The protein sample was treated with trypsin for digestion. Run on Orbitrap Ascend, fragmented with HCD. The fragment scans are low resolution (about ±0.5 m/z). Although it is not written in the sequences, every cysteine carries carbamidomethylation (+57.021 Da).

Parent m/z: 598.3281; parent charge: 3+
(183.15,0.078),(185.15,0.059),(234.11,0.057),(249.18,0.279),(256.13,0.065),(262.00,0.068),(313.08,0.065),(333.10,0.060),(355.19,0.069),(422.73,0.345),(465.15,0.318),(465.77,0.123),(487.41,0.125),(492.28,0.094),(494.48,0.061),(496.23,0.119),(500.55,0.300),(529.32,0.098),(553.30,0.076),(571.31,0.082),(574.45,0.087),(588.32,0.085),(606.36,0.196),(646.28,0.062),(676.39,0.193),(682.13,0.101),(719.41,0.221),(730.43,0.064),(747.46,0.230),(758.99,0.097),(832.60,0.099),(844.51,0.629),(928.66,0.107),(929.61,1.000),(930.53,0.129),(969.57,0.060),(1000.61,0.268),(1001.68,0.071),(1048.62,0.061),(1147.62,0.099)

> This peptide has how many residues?
16 residues in total.

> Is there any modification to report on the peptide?
Yes. What should be reported: a heavy SILAC label on R16.

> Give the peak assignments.
y1+ +R[+10.0083]	185.15
y2+ +A	256.13
y3+ +V	355.19
y4+ +H	492.28
y5+ +N	606.36
y6+ +I	719.41
y7+ +I	832.60
y8+ +P	929.61
y8++	465.15
y9+ +A	1000.61
y10+ +F	1147.62
y10++	574.45
y12++ +TN	682.13
y13++ +P	730.43
y13+++	487.41
y14++ +G	758.99
b6+	646.28
y5-H2O+	588.32
a2+	249.18
y8+ iso1	930.53
y9+ iso1	1001.68

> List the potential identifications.
LYGPTNFAPIINHVAR[+10.0083] - 99%

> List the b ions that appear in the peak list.
b6.

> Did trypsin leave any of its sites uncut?
No, none.

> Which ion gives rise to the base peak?
m/z 929.61 = y8+; the last 8 residues (PIINHVAR), charge 1+.

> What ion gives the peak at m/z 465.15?
m/z 465.15 is labelled y8++, which refers to the last 8 residues (PIINHVAR), charge 2+.